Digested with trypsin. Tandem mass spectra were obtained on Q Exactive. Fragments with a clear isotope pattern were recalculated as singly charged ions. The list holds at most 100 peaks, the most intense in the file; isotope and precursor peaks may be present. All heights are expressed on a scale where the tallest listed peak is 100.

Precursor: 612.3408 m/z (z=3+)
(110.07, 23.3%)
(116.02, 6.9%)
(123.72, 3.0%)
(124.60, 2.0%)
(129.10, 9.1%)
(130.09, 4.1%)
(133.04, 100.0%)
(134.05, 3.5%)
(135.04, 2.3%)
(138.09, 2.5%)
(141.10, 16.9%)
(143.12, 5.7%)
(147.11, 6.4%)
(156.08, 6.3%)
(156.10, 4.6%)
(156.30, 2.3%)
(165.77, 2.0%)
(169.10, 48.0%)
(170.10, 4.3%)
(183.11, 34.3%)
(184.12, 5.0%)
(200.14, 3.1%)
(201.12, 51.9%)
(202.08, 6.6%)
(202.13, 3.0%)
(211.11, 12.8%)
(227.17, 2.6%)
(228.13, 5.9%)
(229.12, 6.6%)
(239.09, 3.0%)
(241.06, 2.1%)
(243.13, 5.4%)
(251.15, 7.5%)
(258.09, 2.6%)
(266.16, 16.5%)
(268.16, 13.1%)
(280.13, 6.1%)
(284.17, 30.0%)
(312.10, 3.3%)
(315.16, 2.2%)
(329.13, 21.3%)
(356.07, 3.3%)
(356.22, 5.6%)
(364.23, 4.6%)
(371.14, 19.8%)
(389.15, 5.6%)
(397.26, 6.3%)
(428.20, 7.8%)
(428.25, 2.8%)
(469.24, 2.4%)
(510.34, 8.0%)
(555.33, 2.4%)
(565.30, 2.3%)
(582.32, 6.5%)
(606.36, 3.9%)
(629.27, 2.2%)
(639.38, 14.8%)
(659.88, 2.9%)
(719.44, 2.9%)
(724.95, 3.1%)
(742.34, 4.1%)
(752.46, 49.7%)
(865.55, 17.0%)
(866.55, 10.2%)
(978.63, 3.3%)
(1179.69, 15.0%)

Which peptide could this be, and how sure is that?
EVC[+57.0215]PAVSNLILELLHK
Match probability: 99%

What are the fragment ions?
immonium H (110.07); y1-H2O (129.10); y1-NH3 (130.09); immonium C(cam) (133.04); immonium C(cam)+i (134.05); y1 (147.11); a2 (201.12); a2+i (202.13); b2-H2O (211.11); b2 (229.12); y2-H2O (266.16); int(PAV) (268.16); y2 (284.17); int(SNL) (315.16); int(C[+57.0215]PA) (329.13); int(ILE) (356.22); int(LLH) (364.23); b3-H2O (371.14); b3 (389.15); y3 (397.26); int(VC[+57.0215]PA) (428.20); int(SNLI) (428.25); int(PAVSN) (469.24); y4 (510.34); int(PAVSNL) (582.32); y5 (639.38); y6 (752.46); y7 (865.55); y8 (978.63); y10 (1179.69)

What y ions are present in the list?
y1, y2, y3, y4, y5, y6, y7, y8 and y10.

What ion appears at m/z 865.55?
Peak at m/z 865.55, assigned y7: the last 7 residues (ILELLHK), charge 1+.